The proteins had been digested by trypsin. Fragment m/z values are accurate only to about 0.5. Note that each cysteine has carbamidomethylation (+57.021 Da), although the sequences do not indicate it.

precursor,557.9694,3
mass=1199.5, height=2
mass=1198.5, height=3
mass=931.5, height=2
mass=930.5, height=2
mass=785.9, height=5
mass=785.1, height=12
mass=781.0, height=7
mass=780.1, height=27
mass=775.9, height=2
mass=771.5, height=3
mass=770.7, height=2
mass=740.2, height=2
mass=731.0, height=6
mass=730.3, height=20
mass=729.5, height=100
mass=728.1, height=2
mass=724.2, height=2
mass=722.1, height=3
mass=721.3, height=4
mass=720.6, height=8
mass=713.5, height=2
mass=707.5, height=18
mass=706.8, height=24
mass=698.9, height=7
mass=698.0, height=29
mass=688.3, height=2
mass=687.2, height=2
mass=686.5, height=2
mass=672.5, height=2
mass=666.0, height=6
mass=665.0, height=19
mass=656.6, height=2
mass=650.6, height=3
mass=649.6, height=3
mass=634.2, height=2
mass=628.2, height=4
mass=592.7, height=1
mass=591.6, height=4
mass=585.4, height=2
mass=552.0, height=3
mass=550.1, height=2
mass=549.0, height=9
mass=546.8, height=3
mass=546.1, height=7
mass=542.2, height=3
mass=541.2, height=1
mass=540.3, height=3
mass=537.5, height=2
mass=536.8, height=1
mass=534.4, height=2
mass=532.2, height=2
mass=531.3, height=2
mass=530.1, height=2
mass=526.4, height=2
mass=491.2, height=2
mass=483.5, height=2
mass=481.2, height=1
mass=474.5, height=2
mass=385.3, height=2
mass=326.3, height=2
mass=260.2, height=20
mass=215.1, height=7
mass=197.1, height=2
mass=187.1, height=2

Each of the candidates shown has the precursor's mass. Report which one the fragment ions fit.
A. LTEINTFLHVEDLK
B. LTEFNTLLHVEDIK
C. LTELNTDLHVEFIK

B, sequence LTEFNTLLHVEDIK. Matching b and y ions: 9 for A, 12 for B and 8 for C.

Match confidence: very strong
Peaks accounted for: y12^2+ at 729.5 | b12-H2O^2+ at 698.0 | y13^2+ at 780.1 | b12^2+ at 706.8 | y2 at 260.2 | y11^2+ at 665.0 | y12-H2O^2+ at 720.6 | b2 at 215.1 | y10^2+ at 591.6 | b11^2+ at 649.6 | b3-H2O at 326.3 | y9^2+ at 534.4